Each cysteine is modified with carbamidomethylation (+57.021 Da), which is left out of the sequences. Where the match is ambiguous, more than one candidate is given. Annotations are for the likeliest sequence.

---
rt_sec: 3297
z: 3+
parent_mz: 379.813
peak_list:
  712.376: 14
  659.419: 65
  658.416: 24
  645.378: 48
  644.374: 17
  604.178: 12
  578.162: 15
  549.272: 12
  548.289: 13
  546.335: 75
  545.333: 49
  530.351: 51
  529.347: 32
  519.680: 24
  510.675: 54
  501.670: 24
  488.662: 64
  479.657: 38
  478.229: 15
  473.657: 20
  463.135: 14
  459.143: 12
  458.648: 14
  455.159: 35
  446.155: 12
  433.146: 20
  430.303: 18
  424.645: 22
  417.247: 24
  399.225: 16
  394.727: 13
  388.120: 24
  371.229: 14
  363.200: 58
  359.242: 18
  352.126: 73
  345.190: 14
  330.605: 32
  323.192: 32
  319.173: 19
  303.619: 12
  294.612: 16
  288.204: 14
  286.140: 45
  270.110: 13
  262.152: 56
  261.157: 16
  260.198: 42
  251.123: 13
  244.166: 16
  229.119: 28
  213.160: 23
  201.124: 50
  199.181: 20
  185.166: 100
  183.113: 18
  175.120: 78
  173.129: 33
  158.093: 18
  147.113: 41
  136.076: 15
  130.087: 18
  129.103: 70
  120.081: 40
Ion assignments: imm F 120.081 | y1-NH3 158.093 | y1 175.120 | a2 201.124 | b2 229.119 | y2 262.152 | y3-H2O 345.190 | y3 363.200 | y7-H2O^2 446.155 | y7^2 455.159 | y4 478.229 | y8-H2O^2 510.675 | y8^2 519.680
Sequence: VEFMDDTSR plus a calcium ion in place of two protons (+37.947 Da), site not determined [probable]
Source protein: Small ribosomal subunit protein eS28 (RPS28, P62857)
Location: 32-40
Protein's organism: Homo sapiens

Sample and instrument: The sample comes from Homo sapiens. Sample conditions: strain: A375 melanoma cell line; material: cells; extract: streptavidin enrichment of biotinylated proteins. Peptides were generated by digestion with trypsin. Measured on Q Exactive (HCD).